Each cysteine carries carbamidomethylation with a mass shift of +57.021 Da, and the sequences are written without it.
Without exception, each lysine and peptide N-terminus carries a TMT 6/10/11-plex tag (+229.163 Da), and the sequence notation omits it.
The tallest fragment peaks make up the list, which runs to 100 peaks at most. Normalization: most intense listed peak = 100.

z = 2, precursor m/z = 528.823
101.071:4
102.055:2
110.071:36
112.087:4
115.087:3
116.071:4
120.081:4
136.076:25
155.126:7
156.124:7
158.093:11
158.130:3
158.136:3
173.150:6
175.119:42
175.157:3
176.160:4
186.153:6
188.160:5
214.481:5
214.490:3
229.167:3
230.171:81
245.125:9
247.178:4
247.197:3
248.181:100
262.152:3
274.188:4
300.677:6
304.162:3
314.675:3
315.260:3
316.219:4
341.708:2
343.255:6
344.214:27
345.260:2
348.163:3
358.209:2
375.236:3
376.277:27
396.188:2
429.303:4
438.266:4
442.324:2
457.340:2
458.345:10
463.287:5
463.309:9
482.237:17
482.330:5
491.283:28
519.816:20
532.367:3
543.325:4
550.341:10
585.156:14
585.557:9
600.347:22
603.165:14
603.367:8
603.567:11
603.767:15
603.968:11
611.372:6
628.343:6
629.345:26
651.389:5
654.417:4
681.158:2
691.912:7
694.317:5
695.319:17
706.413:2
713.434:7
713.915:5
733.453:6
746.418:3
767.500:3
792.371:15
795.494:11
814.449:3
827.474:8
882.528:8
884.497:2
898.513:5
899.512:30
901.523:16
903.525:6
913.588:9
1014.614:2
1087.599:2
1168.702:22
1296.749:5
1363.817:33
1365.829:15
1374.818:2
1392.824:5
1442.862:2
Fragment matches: imm R-NH3 (112.087), y1-NH3 (158.093), y1 (175.119), cleaved tag (230.171), y2-NH3 (245.125), y2 (262.152), y6++ (300.677), a1 (316.219), b1 (344.214), y3-NH3 (358.209), y3 (375.236), a2 (429.303), p-H2O++ (519.816), y5 (543.325), y6 (600.347), b4 (611.372), y7 (713.434), a6 (767.500), b6 (795.494), b7 (882.528)
Possible sequences:
  NLGPALSR - 99%
PTMs: only the fixed ones
Chemical formula: C43[13C]4H82N13[15N]O13
Explained intensity: 27%
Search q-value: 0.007
Protein match: Structure-specific endonuclease subunit MUS81 (MUS81, Q96NY9)

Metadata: Origin (species): Homo sapiens. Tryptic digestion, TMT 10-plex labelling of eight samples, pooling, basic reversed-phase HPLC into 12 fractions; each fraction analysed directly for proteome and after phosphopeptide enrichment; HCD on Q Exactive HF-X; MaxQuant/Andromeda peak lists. Recorded for this sample: strain: iPSC line with NKX2-1 GFP and SFTPC tdTomato reporters; material: iPSC-derived alveolar epithelial type 2 cells; genotype: doxycycline-inducible KRAS G12D in AAVS1; extract: whole proteome; tmt mix: doxycycline vs vehicle. Digestion protease: trypsin. Acquired on Q Exactive HF-X. Fragments with a clear isotope pattern were recalculated as singly charged ions.